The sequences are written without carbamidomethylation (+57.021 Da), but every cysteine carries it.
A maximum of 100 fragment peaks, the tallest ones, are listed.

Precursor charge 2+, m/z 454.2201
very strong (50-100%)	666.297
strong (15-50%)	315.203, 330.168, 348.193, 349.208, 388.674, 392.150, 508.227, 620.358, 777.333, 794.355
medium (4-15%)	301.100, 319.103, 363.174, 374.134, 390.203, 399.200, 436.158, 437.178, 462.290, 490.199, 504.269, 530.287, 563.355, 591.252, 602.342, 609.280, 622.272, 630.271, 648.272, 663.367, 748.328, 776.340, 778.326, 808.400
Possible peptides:
1. LCYTAGGR[Label:13C(6)15N(4)] (85%)
Theoretical neutral mass: 906.4257 Da | Bonds covered: 4 of 7 | From protein: Plexin-B3 (PLXNB3, Q9ULL4) | Protein's organism: Homo sapiens | Neutral mass: 906.426 Da | Order not fixed by the main ion series: C2-Y3, T4-A5, G7-R8
Identified fragments:
- 666.297: b6+
- 777.333: y7-NH3+
- 794.355: y7+
- 388.674: y7-H2O++
- 776.340: y7-H2O+
- 648.272: b6-H2O+
- 609.280: b5+
- 437.178: b3+
- 591.252: b5-H2O+

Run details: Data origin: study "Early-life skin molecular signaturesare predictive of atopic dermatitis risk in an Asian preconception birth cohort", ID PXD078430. Sample: Homo sapiens. Recorded for this sample: material: skin tape strip (antecubital fossa); time: month 3. For digestion, trypsin was used. MS/MS on Orbitrap Eclipse, fragmentation by HCD.